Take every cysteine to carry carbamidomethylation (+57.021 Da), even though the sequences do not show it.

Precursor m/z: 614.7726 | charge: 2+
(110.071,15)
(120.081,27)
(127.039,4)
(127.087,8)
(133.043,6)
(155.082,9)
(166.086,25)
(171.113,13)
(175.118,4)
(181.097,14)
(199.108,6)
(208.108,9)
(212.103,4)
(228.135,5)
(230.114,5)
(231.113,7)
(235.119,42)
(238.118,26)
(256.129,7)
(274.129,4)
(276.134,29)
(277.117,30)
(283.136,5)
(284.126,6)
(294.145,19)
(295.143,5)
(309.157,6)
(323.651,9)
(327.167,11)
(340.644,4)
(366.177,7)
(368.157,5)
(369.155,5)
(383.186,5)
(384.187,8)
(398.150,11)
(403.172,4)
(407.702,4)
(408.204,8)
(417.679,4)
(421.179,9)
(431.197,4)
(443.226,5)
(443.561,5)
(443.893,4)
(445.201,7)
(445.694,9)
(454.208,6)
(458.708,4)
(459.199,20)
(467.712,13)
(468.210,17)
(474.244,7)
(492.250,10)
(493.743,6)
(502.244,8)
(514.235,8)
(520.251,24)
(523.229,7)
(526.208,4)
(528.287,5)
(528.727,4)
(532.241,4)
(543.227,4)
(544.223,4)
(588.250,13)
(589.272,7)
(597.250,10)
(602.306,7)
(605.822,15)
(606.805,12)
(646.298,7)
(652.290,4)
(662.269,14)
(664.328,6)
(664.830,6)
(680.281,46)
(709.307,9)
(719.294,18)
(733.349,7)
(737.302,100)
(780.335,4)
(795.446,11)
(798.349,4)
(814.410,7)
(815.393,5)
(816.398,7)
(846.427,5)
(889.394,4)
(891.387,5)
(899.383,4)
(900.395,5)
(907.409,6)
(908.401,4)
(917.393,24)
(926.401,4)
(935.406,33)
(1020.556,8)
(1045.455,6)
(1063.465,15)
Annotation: y1 +F 166.086, y2 +Q 294.145, y4 +PT 492.250, y6 +CG 709.307, b2 +HP 235.119, b4 +GE 421.179, b5 +V 520.251, b6 +C 680.281, b6^2+ 340.644, b7 +G 737.302, b7^2+ 369.155, b8^2+ +P 417.679, b9 +T 935.406, b9^2+ 468.210, b10 +Q 1063.465, b10^2+ 532.241, y2-18 276.134, y2-17 277.117, b3-18 274.129, b4-18 403.172, b5-18 502.244, b6-18 662.269, b7-18 719.294, b9-18 917.393, b9-18^2+ 459.199, b10-18 1045.455, b10-18^2+ 523.229, a6 652.290, a9 907.409, int PG-28 127.087, int PG 155.082, int PT-28 171.113, int PT-18 181.097, int PT 199.108, int TQ-18 212.103, int TQ 230.114, int GPT-18 238.118, int GPT 256.129, int PGE 284.126, int PTQ-18 309.157, int PTQ 327.167, int GPTQ 384.187, imm H 110.071, imm F 120.081, imm C(cam) 133.043
Best candidate: HPGEVCGPTQF
Reliability: 0.99
Alternatives: none in contention
PTMs: only the fixed ones
Monoisotopic mass: 1227.5343 Da
Matched intensity: 67%
Cleavages seen: 8 of 10
Taxon: Rattus norvegicus
Observed mass: 1227.531 Da
Specificity: one end was not made by the enzyme

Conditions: Origin (species): Rattus norvegicus. Conditions of this sample: material: decellularized polycaprolactone fiber reinforced biotube. The proteins were cleaved with trypsin. How were the spectra acquired? On Orbitrap Fusion, using HCD.